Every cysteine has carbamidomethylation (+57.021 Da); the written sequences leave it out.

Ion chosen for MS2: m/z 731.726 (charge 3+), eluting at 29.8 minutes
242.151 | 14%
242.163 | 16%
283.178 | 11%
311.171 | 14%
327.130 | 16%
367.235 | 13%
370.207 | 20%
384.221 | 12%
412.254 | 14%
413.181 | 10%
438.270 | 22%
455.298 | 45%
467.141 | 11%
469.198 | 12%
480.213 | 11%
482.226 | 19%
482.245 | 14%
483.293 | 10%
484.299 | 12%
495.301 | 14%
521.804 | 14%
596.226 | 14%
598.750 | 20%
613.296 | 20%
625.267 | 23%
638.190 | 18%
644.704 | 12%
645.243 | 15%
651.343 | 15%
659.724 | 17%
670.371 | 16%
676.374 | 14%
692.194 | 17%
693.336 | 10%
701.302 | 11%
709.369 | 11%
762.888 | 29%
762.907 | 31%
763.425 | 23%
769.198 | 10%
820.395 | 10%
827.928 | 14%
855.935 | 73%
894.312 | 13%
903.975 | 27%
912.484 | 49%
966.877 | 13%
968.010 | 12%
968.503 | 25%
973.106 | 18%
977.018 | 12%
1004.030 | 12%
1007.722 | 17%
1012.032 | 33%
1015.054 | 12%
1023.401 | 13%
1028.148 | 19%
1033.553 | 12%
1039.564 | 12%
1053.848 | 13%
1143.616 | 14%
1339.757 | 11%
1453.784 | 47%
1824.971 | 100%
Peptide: AVAQLGEANPSNADTLQRPIK
How sure: 0.90
Modified residues: none
Chemical formula: C93H157N29O32
Matched intensity: 38%
Protein's organism: Caulobacter vibrioides
Neutral mass: 2192.156 Da
Order taken from the database: A1-V2, G6-E7, P10-K21
Fragment ions: y12 (1339.757), y12^2 (670.371), y13 (1453.784), y14^2 (762.907), y16^2 (855.935), y17^2 (912.484), y19^2 (1012.032), b3 (242.151), b4 (370.207), b5 (483.293), y17-NH3^2 (903.975), y18-NH3^2 (968.010), b7-H2O (651.343), a5 (455.298), internal VAQL (412.254), internal NPSN (413.181), internal LQRP (495.301), y18-NH3^2 iso1 (968.503)

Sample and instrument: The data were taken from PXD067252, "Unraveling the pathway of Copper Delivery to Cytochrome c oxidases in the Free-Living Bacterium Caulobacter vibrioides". The sample is from Caulobacter vibrioides NA1000. Conditions of this sample: strain: NA1000; material: whole cells. Proteins were subjected to digestion with trypsin. Measurements were performed with timsTOF Pro as the instrument.